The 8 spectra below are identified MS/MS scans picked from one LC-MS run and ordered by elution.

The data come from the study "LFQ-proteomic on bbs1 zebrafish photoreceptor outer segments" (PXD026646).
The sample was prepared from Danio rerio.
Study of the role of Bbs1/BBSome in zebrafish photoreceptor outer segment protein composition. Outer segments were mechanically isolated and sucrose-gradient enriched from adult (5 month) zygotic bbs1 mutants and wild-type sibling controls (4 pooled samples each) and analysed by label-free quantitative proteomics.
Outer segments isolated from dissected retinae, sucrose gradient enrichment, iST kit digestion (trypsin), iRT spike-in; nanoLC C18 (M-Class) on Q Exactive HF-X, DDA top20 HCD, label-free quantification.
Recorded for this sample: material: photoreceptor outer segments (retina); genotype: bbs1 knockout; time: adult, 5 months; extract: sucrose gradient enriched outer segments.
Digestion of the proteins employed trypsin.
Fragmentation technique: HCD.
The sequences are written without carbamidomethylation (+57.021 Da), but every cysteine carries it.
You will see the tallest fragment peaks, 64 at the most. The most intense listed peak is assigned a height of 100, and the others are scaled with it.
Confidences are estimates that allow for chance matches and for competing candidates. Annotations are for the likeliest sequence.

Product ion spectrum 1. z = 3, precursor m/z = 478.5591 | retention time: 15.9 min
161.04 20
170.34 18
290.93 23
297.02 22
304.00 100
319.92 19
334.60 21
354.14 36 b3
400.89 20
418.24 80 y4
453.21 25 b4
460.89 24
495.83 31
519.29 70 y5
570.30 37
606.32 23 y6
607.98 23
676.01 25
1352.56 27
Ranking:
* TDHVSSNSSTSVGR (90%)
Mods: none
Formula: C55H92N20O25
Calculated mass: 1432.6542 Da
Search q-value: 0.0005

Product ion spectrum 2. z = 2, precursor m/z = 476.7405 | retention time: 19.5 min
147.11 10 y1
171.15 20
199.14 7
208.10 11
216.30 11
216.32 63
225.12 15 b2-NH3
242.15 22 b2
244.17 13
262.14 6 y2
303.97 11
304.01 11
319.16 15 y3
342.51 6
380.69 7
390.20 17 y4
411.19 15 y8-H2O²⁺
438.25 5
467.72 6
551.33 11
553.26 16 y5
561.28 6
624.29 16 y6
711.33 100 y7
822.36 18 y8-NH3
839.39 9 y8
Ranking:
* LQSAYAGDK (99%)
Mods: none
Formula: C41H65N11O15
Calculated mass: 951.4662 Da
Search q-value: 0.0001

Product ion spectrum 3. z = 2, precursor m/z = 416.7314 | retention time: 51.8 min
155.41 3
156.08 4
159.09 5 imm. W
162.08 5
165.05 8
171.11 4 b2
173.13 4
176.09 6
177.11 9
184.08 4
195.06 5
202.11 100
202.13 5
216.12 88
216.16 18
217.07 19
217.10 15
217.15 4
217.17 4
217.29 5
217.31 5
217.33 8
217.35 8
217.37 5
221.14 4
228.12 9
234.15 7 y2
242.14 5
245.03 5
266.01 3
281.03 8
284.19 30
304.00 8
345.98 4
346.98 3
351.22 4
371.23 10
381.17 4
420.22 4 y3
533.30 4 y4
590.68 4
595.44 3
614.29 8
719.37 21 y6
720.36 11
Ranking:
* LGELWSK (90%)
Mods: none
Formula: C39H61N9O11
Calculated mass: 831.4491 Da
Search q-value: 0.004

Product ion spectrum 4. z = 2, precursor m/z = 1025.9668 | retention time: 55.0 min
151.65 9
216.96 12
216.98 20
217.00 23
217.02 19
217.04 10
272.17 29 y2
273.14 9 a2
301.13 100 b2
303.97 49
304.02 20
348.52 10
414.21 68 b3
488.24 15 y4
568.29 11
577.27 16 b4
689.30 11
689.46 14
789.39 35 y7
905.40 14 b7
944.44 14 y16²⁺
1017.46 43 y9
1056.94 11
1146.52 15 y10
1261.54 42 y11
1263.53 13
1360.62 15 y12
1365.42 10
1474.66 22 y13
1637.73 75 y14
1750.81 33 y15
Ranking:
* YHIYNVDENNPGFSEPR (99%)
Mods: none
Formula: C91H127N25O30
Calculated mass: 2049.9181 Da
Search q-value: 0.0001

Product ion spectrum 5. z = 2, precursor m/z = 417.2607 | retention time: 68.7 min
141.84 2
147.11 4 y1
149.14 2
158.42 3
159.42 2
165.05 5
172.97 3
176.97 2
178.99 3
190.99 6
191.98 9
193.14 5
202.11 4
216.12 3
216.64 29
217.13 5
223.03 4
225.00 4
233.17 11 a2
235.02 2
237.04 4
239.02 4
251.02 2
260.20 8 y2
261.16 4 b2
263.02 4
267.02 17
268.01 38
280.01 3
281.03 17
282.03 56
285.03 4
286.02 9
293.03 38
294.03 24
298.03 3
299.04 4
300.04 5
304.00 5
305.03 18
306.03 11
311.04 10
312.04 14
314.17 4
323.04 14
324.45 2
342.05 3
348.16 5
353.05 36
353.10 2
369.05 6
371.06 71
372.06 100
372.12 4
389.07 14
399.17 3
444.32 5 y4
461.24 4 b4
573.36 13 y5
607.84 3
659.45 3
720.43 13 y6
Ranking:
* LFEAIIK (90%)
Mods: none
Formula: C41H68N8O10
Calculated mass: 832.5058 Da
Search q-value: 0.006

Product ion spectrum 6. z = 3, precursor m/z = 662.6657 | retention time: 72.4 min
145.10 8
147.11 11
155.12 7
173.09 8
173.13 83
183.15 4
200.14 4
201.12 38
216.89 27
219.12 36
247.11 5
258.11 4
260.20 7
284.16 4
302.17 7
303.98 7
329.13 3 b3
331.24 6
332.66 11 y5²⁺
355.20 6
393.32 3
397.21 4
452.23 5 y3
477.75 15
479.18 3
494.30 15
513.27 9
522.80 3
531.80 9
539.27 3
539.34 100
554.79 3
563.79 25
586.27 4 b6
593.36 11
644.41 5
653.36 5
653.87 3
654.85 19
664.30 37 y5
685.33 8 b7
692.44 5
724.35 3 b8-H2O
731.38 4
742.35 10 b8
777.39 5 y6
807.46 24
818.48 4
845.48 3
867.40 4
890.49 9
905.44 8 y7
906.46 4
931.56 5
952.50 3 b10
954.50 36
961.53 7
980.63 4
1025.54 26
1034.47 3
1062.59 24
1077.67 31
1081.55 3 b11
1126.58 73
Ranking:
* CPAVSAVGPIEQLPDYNR (90%)
Mods: only the fixed ones
Formula: C86H136N24O28S
Calculated mass: 1984.9677 Da
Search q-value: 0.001

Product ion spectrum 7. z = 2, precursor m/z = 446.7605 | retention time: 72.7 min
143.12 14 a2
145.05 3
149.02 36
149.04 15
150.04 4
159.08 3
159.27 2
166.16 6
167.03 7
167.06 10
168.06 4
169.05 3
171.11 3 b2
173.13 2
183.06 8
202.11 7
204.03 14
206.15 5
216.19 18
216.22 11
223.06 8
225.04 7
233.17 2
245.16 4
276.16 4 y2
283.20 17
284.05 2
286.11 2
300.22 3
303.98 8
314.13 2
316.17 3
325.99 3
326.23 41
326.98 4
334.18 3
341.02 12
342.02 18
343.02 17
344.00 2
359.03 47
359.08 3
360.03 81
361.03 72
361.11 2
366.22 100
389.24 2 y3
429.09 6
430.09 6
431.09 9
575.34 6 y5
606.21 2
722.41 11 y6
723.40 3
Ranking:
* GLFSVIEK (90%)
Mods: none
Formula: C42H69N9O12
Calculated mass: 891.5066 Da
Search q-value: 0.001

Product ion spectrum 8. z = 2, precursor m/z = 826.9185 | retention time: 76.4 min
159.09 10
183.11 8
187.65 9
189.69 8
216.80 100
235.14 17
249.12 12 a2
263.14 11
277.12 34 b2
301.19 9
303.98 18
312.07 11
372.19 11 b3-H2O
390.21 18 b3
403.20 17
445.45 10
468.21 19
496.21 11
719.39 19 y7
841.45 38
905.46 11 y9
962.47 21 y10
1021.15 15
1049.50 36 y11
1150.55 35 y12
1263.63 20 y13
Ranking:
* EFILTSGGESAPAFAR (90%)
Mods: none
Formula: C74H113N19O24
Calculated mass: 1651.8206 Da
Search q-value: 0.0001